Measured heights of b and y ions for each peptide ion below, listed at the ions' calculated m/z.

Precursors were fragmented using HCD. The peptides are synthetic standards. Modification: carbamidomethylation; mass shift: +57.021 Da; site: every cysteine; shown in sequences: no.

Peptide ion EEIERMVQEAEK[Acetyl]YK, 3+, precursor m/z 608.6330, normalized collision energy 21
147.113, 6% <y1>
259.092, 22% <b2>
310.176, 9% <y2>
340.684, 10% <y5^2>
372.177, 2% <b3>
394.684, 3% <b6^2>
405.206, 6% <y6^2>
444.218, 6% <b7^2>
469.235, 26% <y7^2>
480.282, 14% <y3>
508.247, 8% <b8^2>
518.769, 7% <y8^2>
572.769, 9% <b9^2>
584.289, 2% <y9^2>
609.324, 70% <y4>
662.340, 36% <y10^2>
680.361, 62% <y5>
726.861, 67% <y11^2>
783.403, 100% <y12^2>
788.361, 4% <b6>
809.404, 91% <y6>
847.925, 9% <y13^2>
887.429, 9% <b7>
937.463, 65% <y7>
1015.488, 1% <b8>
1036.531, 5% <y8>

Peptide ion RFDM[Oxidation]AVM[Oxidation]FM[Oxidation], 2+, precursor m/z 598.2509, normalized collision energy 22
166.053, 37% <y1>
304.177, 2% <b2>
313.122, 89% <y2>
368.676, 4% <b6^2>
419.204, 3% <b3>
442.194, 20% <b7^2>
460.157, 51% <y3>
515.728, 8% <b8^2>
559.225, 6% <y4>
566.239, 67% <b4>
630.263, 4% <y5>
637.276, 10% <b5>
736.345, 63% <b6>
777.298, 1% <y6>
883.380, 100% <b7>
1030.448, 41% <b8>

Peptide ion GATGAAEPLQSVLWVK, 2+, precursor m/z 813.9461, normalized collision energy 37
129.066, 33% <b2>
147.113, 42% <y1>
230.114, 100% <b3>
246.181, 59% <y2>
287.135, 31% <b4>
358.172, 47% <b5>
429.209, 24% <b6>
432.261, 77% <y3>
535.324, 10% <y9^2>
545.345, 83% <y4>
558.252, 9% <b7>
644.413, 22% <y5>
731.445, 40% <y6>
859.504, 20% <y7>
972.588, 11% <y8>
983.479, 1% <b11>
1069.641, 86% <y9>
1198.683, 14% <y10>
1269.720, 15% <y11>
1340.757, 4% <y12>
1397.779, 2% <y13>

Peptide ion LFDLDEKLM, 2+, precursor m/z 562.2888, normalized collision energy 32
150.058, 65% <y1>
261.160, 58% <b2>
376.187, 81% <b3>
391.237, 53% <y3>
520.280, 44% <y4>
635.307, 65% <y5>
748.391, 36% <y6>
861.435, 39% <b7>
863.418, 100% <y7>
1010.486, 63% <y8>

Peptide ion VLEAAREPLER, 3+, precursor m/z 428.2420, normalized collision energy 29
175.119, 6% <y1>
213.160, 6% <b2>
435.743, 3% <y7^2>
471.262, 20% <y8^2>
514.298, 6% <y4>
535.783, 100% <y9^2>
592.325, 65% <y10^2>
643.341, 2% <y5>

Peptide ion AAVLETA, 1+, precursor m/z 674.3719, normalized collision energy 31
143.081, 5% <b2>
191.103, 20% <y2>
242.150, 100% <b3>
320.145, 9% <y3>
355.234, 46% <b4>
433.229, 13% <y4>
484.277, 47% <b5>
532.298, 4% <y5>
585.324, 23% <b6>

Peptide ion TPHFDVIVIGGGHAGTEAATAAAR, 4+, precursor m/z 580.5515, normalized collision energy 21
175.119, 3% <y1>
245.143, 10% <y5^2>
246.156, 3% <y2>
280.661, 3% <y6^2>
317.193, 16% <y3>
388.230, 24% <y4>
405.711, 9% <b7^2>
455.245, 24% <b8^2>
470.908, 10% <y16^3>
489.278, 33% <y5>
503.930, 5% <y17^3>
511.787, 14% <b9^2>
540.298, 3% <b10^2>
560.315, 12% <y6>
563.618, 2% <b17^3>
587.297, 7% <b18^3>
610.976, 3% <b19^3>
620.805, 17% <y14^2>
631.352, 3% <y7>
644.659, 5% <b20^3>
649.316, 100% <y15^2>
697.330, 21% <b6>
705.858, 53% <y16^2>
755.392, 24% <y17^2>
760.395, 2% <y8>
780.402, 2% <b16^2>
810.414, 33% <b7>
844.923, 17% <b17^2>
880.442, 22% <b18^2>
909.483, 38% <b8>
915.960, 14% <b19^2>

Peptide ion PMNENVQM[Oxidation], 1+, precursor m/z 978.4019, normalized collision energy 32
229.101, 16% <b2>
294.112, 37% <y2>
343.143, 53% <b3>
472.186, 75% <b4>
586.229, 100% <b5>
685.297, 87% <b6>
813.356, 16% <b7>

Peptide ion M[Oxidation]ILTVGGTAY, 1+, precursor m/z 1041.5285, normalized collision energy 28
253.118, 3% <y2>
261.127, 61% <b2>
354.166, 3% <y3>
374.211, 100% <b3>
468.209, 13% <y5>
475.258, 68% <b4>
567.277, 26% <y6>
574.327, 26% <b5>
631.348, 22% <b6>
668.325, 28% <y7>
688.370, 7% <b7>
781.409, 16% <y8>
789.417, 16% <b8>
860.455, 12% <b9>

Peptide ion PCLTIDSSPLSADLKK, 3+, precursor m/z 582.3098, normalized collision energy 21
147.113, 3% <y1>
258.091, 15% <b2>
371.175, 9% <b3>
388.292, 2% <y3>
436.266, 100% <y8^2>
472.222, 6% <b4>
479.782, 11% <y9^2>
523.298, 17% <y10^2>
574.356, 11% <y5>
580.812, 8% <y11^2>
585.307, 8% <b5>
637.354, 6% <y12^2>
661.388, 32% <y6>
687.877, 17% <y13^2>
700.333, 18% <b6>
744.419, 42% <y14^2>
774.472, 10% <y7>
787.365, 7% <b7>
824.435, 15% <y15^2>
871.525, 50% <y8>
874.398, 18% <b8>

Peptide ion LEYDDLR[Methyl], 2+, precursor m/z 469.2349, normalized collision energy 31
189.135, 9% <y1>
243.134, 32% <b2>
302.219, 74% <y2>
348.172, 2% <y5^2>
417.246, 18% <y3>
532.273, 19% <y4>
695.336, 100% <y5>
824.378, 34% <y6>

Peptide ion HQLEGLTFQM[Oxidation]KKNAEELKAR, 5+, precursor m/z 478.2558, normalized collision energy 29
175.119, 11% <y1>
187.629, 1% <y3^2>
244.171, 11% <y4^2>
246.156, 6% <y2>
254.629, 3% <b4^2>
266.125, 24% <b2>
283.140, 2% <b5^2>
308.692, 2% <y5^2>
373.214, 1% <y6^2>
374.251, 10% <y3>
379.209, 28% <b3>
390.206, 8% <b7^2>
408.732, 1% <y7^2>
445.247, 5% <y11^3>
465.754, 5% <y8^2>
487.335, 6% <y4>
487.933, 10% <y12^3>
508.251, 10% <b4>
529.801, 5% <y9^2>
536.956, 57% <y13^3>
565.273, 57% <b5>
570.638, 100% <y14^3>
593.849, 5% <y10^2>
608.333, 4% <y15^3>
616.378, 10% <y5>
627.340, 19% <y16^3>
667.366, 8% <y11^2>
678.357, 13% <b6>
731.396, 7% <y12^2>
745.420, 5% <y6>
804.930, 2% <y13^2>
816.457, 3% <y7>
855.454, 2% <y14^2>
930.500, 3% <y8>